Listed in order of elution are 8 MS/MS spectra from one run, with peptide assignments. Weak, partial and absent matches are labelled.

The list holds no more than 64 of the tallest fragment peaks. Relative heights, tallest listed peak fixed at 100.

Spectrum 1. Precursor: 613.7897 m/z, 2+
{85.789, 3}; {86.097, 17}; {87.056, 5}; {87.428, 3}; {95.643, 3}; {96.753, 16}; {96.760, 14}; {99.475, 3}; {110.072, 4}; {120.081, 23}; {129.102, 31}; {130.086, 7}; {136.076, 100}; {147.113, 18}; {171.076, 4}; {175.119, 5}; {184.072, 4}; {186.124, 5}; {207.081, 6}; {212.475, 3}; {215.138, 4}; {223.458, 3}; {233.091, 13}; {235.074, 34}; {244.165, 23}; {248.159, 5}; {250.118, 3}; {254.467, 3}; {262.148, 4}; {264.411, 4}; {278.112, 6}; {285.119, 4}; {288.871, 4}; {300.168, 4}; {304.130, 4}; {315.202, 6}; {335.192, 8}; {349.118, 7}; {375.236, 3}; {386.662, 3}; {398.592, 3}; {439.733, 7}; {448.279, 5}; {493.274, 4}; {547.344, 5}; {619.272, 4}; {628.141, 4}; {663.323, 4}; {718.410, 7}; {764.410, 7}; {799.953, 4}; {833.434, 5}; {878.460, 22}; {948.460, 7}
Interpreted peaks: 86.097 is immonium L/I, 87.056 is immonium N, 129.102 is y1-H2O, 130.086 is y1-NH3, 136.076 is immonium Y, 147.113 is y1, 248.159 is y2, 250.118 is a2, 278.112 is b2, 335.192 is y3, 448.279 is y4, 547.344 is y5, 718.410 is y7, 833.434 is y8, 948.460 is y9
Ranked matches: {"YNDDGNVISTK at M+1": "secure"}
Molecular formula: C51H80N14O21
Observed mass: 1225.565 Da (M+1 peak)

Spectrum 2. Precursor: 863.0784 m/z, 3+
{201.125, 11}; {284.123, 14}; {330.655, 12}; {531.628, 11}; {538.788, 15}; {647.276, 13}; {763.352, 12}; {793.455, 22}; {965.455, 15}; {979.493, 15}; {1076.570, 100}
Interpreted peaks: 201.125 is int SI, 284.123 is int PAD, 538.788 is y10++, 647.276 is b6-NH3, 763.352 is b7, 793.455 is y7, 1076.570 is y10
Ranked matches: {"DANTYVVGSC(cam)GADSIPADLGVTFTR at M+1": "uncertain"}
Observed mass: 2586.213 Da (M+1 peak)

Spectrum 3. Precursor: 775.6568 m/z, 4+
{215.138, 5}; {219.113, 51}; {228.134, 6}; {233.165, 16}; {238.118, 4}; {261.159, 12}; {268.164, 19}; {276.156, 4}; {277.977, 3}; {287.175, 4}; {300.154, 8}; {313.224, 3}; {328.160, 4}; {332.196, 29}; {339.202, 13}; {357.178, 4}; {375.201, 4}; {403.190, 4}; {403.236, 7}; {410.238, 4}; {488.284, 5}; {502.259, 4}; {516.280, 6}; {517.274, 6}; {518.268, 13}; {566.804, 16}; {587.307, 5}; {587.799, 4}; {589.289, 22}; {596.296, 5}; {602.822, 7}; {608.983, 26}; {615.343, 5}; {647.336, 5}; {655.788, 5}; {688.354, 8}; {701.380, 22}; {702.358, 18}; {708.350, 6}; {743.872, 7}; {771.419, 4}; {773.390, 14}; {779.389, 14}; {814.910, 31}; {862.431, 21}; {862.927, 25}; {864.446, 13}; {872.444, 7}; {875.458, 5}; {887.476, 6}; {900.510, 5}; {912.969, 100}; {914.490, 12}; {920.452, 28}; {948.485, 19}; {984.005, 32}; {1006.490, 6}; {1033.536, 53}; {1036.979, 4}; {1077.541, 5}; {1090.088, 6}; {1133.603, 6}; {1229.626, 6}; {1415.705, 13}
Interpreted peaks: 219.113 is b2, 233.165 is int FL-CO, 261.159 is int FL, 268.164 is int APV, 276.156 is y2, 300.154 is int LAD, 332.196 is b3, 339.202 is int VAAP, 403.236 is b4, 410.238 is int PVAAA, 516.280 is int PSAFI, 518.268 is b5, 587.307 is y5-NH3, 608.983 is y18+++, 701.380 is y6, 702.358 is b7, 708.350 is y13++, 743.872 is y14++, 773.390 is b8, 779.389 is y15++, 814.910 is y16++, 864.446 is y17++, 900.510 is y8, 912.969 is y18++, 920.452 is b9, 948.485 is y19++, 984.005 is y20++, 1033.536 is b10, 1090.088 is y22++, 1229.626 is y11, 1415.705 is y13
Ranked matches: {"AFLADPSAFIVAAPVAAAGEAEEAKPAKEEK at M+1": "secure"}
Molecular formula: C140H220N34O45
Observed mass: 3098.598 Da (M+1 peak)

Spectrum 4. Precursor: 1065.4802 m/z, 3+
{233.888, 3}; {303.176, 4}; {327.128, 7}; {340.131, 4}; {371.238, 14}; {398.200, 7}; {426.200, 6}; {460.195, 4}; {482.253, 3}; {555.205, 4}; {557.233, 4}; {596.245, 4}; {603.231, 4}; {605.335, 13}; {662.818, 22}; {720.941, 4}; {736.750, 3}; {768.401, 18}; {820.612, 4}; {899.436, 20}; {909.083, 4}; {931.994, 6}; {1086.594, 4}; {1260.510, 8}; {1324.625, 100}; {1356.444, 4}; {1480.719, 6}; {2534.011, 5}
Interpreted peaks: 303.176 is y5++, 327.128 is int PDN, 371.238 is y3, 426.200 is int VPDN, 557.233 is int PDNVM, 603.231 is b5, 605.335 is y5, 662.818 is y11++, 768.401 is y6, 899.436 is y7, 1324.625 is y11, 1480.719 is y13
Ranked matches: {"EGEWTSMGVISDGNSYGVPDNVMYSFPVR at M+1": "probable"}
Molecular formula: C140H205N35O47S2
Observed mass: 3193.419 Da (M+1 peak)

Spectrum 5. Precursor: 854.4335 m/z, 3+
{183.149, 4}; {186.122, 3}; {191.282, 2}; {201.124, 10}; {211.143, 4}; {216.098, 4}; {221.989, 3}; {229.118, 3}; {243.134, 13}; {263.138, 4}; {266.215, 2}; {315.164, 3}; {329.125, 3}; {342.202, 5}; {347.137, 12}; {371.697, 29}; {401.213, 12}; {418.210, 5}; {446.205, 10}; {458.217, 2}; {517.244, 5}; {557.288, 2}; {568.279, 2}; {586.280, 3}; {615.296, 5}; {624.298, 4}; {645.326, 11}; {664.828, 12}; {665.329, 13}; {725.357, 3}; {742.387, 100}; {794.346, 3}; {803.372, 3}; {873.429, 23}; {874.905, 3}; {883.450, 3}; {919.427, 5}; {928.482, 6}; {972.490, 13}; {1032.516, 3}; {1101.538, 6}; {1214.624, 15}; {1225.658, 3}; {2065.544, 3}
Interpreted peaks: 201.124 is int TV, 216.098 is int TN, 229.118 is int EV, 243.134 is int LE, 315.164 is int TNV, 329.125 is b3-H2O, 342.202 is int EVL, 347.137 is b3, 371.697 is y6++, 401.213 is y3, 418.210 is a4, 446.205 is b4, 517.244 is b5, 568.279 is int PPFPE, 645.326 is y5, 725.357 is y6-NH3, 742.387 is y6, 873.429 is y7, 919.427 is b9, 972.490 is y8, 1032.516 is b10, 1101.538 is y9, 1214.624 is y10
Ranked matches: {"MTNVASSEVLNTVLEVMPPFPER at M+1": "secure"}
Molecular formula: C112H182N28O36S2
Observed mass: 2560.279 Da (M+1 peak)

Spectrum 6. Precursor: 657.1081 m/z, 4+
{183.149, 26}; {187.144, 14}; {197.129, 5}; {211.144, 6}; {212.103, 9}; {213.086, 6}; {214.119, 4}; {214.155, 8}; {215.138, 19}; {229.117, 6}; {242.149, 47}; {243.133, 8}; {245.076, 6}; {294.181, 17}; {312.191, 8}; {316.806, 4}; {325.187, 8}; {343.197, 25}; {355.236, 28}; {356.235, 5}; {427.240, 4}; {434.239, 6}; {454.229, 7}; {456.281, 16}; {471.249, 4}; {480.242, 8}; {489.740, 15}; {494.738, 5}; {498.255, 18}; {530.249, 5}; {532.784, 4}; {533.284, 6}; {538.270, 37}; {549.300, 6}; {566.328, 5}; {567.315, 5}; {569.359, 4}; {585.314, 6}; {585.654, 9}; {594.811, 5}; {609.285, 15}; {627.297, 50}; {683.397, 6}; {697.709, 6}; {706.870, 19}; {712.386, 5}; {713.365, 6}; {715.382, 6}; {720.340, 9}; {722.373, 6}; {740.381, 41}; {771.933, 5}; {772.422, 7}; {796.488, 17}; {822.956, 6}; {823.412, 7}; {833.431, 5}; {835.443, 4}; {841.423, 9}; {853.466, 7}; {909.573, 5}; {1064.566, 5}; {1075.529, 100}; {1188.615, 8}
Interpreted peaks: 183.149 is a2, 187.144 is int LT-CO, 197.129 is int LT-H2O, 211.144 is b2, 214.155 is int IQ-CO, 215.138 is int LT, 242.149 is int IQ, 243.133 is int EI, 245.076 is int DE, 294.181 is y2, 312.191 is b3, 325.187 is int IQT-H2O, 343.197 is int IQT, 355.236 is int IIQ, 456.281 is int IIQT, 480.242 is b5-H2O, 489.740 is y8++, 498.255 is b5, 538.270 is y9++, 594.811 is y10++, 609.285 is b6-H2O, 627.297 is b6, 706.870 is y12-NH3++, 712.386 is a7, 713.365 is y6, 715.382 is y12++, 722.373 is b7-H2O, 740.381 is b7, 823.412 is y7-H2O, 841.423 is y7, 853.466 is b8, 1064.566 is b10-H2O, 1075.529 is y9, 1188.615 is y10
Ranked matches: {"PLTADEIIQTLQLIPHQQGSFFK at M+1": "secure"}
Molecular formula: C121H190N30O35
Observed mass: 2624.403 Da (M+1 peak)

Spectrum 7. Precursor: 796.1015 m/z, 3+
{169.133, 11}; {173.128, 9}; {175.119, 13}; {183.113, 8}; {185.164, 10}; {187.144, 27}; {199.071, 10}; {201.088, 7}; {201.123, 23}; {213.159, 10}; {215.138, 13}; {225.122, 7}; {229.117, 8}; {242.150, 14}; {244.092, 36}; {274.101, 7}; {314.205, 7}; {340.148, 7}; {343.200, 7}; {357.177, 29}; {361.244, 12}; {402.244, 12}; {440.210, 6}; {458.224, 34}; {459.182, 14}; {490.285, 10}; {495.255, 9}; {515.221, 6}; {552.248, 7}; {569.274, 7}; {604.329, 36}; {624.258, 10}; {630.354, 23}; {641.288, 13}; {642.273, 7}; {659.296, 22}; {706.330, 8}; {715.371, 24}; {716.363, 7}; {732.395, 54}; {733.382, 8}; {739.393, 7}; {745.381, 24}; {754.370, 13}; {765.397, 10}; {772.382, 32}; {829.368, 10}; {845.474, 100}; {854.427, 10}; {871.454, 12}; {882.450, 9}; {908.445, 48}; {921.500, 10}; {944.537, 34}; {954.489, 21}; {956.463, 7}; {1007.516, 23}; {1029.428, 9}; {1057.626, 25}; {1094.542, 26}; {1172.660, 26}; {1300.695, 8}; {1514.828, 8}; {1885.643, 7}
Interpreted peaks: 173.128 is int SL-CO, 183.113 is int SL-H2O, 185.164 is int LV-CO, 187.144 is int TL-CO, 201.123 is int SL, 213.159 is int LV, 215.138 is int TL, 229.117 is int DL, 242.150 is int LQ, 244.092 is int EN, 274.101 is b3, 314.205 is int SLL, 343.200 is int TLQ, 357.177 is int LQD, 361.244 is y3, 458.224 is int TLQD, 459.182 is b5, 490.285 is y4, 604.329 is y5, 641.288 is b7-H2O, 642.273 is b7-NH3, 659.296 is b7, 715.371 is y6-NH3, 732.395 is y6, 754.370 is b8-H2O, 772.382 is b8, 845.474 is y7, 854.427 is b9-NH3, 871.454 is b9, 944.537 is y8, 954.489 is b10-H2O, 1057.626 is y9, 1172.660 is y10, 1300.695 is y11, 1514.828 is y13
Ranked matches: {"SGENASLLVTLQDLVLQNETLK at M+1": "secure"}
Molecular formula: C103H177N27O37
Observed mass: 2385.283 Da (M+1 peak)

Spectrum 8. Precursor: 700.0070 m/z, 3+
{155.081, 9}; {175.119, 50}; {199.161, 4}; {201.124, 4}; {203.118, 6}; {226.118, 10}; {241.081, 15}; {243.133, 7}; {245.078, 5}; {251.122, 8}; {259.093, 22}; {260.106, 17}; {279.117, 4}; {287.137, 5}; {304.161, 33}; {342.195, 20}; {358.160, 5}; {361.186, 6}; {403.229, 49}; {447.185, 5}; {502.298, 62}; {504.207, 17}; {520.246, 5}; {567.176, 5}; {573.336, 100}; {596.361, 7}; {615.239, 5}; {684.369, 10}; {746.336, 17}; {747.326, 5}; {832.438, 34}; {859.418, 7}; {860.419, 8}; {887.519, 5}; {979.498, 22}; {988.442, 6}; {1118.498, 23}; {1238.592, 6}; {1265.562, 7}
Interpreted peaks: 155.081 is b2, 175.119 is y1, 226.118 is b3, 241.081 is int EE-H2O, 243.133 is int EL, 245.078 is int DE, 251.122 is int FM-CO, 259.093 is int EE, 260.106 is int MQ, 279.117 is int FM, 287.137 is y2-NH3, 304.161 is y2, 342.195 is y6-H2O++, 358.160 is int DEL, 403.229 is y3, 447.185 is int PAYD, 502.298 is y4, 504.207 is b5, 573.336 is y5, 615.239 is b6-H2O, 684.369 is y6-NH3, 746.336 is b7, 832.438 is y7, 859.418 is b8, 860.419 is b8 M+1, 979.498 is y8
Ranked matches: {"GPAYDELIEEFMQAVVER at M+2": "secure"}
Molecular formula: C93H142N22O31S
Observed mass: 2096.999 Da (M+2 peak)

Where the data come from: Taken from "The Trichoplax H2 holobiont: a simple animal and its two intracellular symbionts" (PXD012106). Sample: Trichoplax sp. H2. Experimental condition: material: whole animals. Protein digestion was performed with trypsin. Fragmentation: HCD; instrument: Q Exactive.